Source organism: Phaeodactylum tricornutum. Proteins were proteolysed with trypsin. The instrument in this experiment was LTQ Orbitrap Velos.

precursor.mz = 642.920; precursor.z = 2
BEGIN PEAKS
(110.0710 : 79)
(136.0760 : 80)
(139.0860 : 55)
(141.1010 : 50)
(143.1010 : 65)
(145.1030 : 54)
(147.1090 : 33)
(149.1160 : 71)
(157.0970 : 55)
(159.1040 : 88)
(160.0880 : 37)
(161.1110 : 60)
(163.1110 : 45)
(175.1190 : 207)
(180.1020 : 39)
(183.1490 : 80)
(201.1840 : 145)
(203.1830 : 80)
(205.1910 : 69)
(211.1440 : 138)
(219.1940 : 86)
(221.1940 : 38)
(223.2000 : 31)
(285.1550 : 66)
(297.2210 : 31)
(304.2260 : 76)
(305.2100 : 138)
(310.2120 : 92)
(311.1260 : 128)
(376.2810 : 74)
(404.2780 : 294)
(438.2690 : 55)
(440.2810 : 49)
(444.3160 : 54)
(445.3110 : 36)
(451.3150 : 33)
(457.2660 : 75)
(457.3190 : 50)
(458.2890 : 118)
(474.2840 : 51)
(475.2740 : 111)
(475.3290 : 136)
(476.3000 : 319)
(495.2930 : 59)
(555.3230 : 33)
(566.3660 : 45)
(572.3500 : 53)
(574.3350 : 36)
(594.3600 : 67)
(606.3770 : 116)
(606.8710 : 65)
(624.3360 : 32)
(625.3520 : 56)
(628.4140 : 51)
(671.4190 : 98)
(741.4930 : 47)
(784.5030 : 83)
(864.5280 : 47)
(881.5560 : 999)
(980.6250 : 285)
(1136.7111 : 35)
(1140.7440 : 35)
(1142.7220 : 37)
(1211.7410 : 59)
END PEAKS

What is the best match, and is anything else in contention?
1. [iTRAQ8plex]-VPLVQGVLR | very high, 98%

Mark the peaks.
y1 (175.1190), y5 (572.3500), y6 (671.4190), y7 (784.5030), y8 (881.5560), b1 (404.2780), y5-NH3 (555.3230), y8-NH3 (864.5280), int(VQG) (285.1550), int(PLV) (310.2120), int(PLVQ) (438.2690), int(PLVQG) (495.2930), int(PLVQGV) (594.3600), cleaved tag (305.2100)

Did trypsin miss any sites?
No missed sites.